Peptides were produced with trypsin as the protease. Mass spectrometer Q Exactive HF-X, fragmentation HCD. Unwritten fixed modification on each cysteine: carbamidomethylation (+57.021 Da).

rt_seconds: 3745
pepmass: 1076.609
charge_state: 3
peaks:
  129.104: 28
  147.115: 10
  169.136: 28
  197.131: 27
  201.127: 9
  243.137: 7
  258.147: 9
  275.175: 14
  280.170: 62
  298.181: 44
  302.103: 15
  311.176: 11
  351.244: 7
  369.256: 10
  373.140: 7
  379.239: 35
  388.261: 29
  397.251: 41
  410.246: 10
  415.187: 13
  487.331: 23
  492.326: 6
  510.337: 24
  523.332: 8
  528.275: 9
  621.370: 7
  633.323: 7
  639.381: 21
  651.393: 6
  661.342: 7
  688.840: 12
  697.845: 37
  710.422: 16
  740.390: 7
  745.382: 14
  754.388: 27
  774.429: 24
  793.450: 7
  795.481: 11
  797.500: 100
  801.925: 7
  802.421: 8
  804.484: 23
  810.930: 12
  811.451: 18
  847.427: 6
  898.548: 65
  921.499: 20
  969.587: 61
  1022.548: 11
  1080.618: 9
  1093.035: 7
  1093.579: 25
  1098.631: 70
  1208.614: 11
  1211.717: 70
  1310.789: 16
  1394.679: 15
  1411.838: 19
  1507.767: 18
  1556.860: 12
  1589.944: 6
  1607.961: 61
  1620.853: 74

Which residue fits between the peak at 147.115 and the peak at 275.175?
The interval measures 128.060 and matches glutamine (Q), residue mass 128.059.

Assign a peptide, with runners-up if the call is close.
KVGM[+15.9949]TQIFTAN[+0.9840]GELIPVTVIEATPNVVLQK
How sure: almost certain
Alternative assignments: none close

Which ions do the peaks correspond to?
- y1, 147.115
- y2, 275.175
- y3, 388.261
- y4, 487.331
- y7, 797.500
- y8, 898.548
- y9, 969.587
- y10, 1098.631
- y11, 1211.717
- y12, 1310.789
- y13, 1411.838
- y15, 1607.961
- y15 2+, 804.484
- b6, 661.342
- b7, 774.429
- b8, 921.499
- b9, 1022.548
- b10, 1093.579
- b11, 1208.614
- b12 2+, 633.323
- b13, 1394.679
- b13 2+, 697.845
- b14, 1507.767
- b14 2+, 754.388
- b15, 1620.853
- b15 2+, 810.930
- y1-H2O, 129.104
- y2-NH3, 258.147
- y10-H2O, 1080.618
- y15-H2O, 1589.944
- y15-H2O 2+, 795.481
- b13-H2O 2+, 688.840
- b14-H2O 2+, 745.382
- b15-CH4SO, 1556.860
- b15-H2O 2+, 801.925
- b15-NH3 2+, 802.421
- int(PV-CO), 169.136
- int(PV), 197.131
- int(VT), 201.127
- int(EL), 243.137
- int(PVT-H2O), 280.170
- int(PVT), 298.181
- int(N[+0.9840]GE), 302.103
- int(PNV), 311.176
- int(AN[+0.9840]GE), 373.140
- int(PVTV), 397.251
- int(PNVV), 410.246
- int(N[+0.9840]GEL), 415.187
- int(PVTVI), 510.337
- int(PNVVL), 523.332
- int(PVTVIE), 639.381
- int(PNVVLQ), 651.393

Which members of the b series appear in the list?
b6, b7, b8, b9, b10, b11, b12, b13, b14 and b15.

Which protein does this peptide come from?
Large ribosomal subunit protein uL3 (rplC, A0A1D2JVA2, Brochothrix thermosphacta), residues 9 to 38.

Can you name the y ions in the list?
y1, y2, y3, y4, y7, y8, y9, y10, y11, y12, y13 and y15.